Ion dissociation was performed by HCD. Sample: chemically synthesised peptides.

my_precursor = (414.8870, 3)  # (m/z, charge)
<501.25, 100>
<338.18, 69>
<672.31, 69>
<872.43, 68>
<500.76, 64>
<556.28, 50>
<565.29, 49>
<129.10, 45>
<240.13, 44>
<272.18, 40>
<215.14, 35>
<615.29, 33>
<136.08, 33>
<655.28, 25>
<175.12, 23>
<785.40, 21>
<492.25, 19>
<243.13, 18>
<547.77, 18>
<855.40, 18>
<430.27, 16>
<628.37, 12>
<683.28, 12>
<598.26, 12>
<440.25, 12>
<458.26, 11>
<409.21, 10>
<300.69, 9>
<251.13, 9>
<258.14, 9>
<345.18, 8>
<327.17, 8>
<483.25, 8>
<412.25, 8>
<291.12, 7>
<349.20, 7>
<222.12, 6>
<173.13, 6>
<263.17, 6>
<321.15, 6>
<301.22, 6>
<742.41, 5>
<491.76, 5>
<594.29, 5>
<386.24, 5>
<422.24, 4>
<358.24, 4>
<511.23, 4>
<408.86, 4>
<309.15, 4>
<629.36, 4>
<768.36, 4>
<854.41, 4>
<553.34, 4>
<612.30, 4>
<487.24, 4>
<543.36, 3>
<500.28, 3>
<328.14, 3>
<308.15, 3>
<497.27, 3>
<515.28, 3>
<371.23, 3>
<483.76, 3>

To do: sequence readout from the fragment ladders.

The precursor, m/z 414.8870 with charge state 3+, has neutral mass 1241.639 Da.

The y ladder begins at 19.018 (water plus a proton) and is read from the C-terminus:
y1 175.12: +156.10 = R
y2 338.18: +163.06 = Y
y3 501.25: +163.07 = Y
y4 615.29: +114.04 = N
y5 672.31: +57.02 = G
y6 785.40: +113.09 = L/I
y7 872.43: +87.03 = S
Difference between MH+ and the last y ion: 370.22 = residues not identified by this step

Series: b; read from: N-terminus; start: a proton (1.007):
b2 243.13: +242.12 = a gap that fits E + L/I, or K + N (order open)
b3 371.23: +128.10 = K
b4 458.26: +87.03 = S
b6 628.37: +170.11 = a gap that fits A + V, or G + L/I (order open)
b7 742.41: +114.04 = N
What is left from the last b ion to MH+ less water: 482.23 = residues not identified by this step

Combined: (242.12 Da)KSLGNYYR. These steps give only the mass of each gap. Read L as L or I.

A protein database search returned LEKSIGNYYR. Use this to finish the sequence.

242.12 Da is LE, whose residues add up to 242.127.
Its calculated mass is 1241.640 Da, and the precursor gives 1241.639.

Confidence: 0.99
Interpreted peaks: imm. Y = 136.08, y1 = 175.12, a2 = 215.14, int EK-H2O = 240.13, b2 = 243.13, y3 2+ = 251.13, int EK = 258.14, y4 2+ = 308.15, y2-NH3 = 321.15, int EKS-H2O = 327.17, y2 = 338.18, int EKS = 345.18, b3 = 371.23, int KSIG = 386.24, parent-NH3 3+ = 409.21, a4 = 430.27, b4-H2O = 440.25, b4 = 458.26, y8-H2O 2+ = 491.76, y8-NH3 2+ = 492.25, y8 2+ = 500.76, y3 = 501.25, b5-H2O = 553.34, y9-H2O 2+ = 556.28, y9 2+ = 565.29, y4-NH3 = 598.26, y4 = 615.29, b6 = 628.37, y5-NH3 = 655.28, y5 = 672.31, b7 = 742.41, y6-NH3 = 768.36, y6 = 785.40, y7-H2O = 854.41, y7-NH3 = 855.40, y7 = 872.43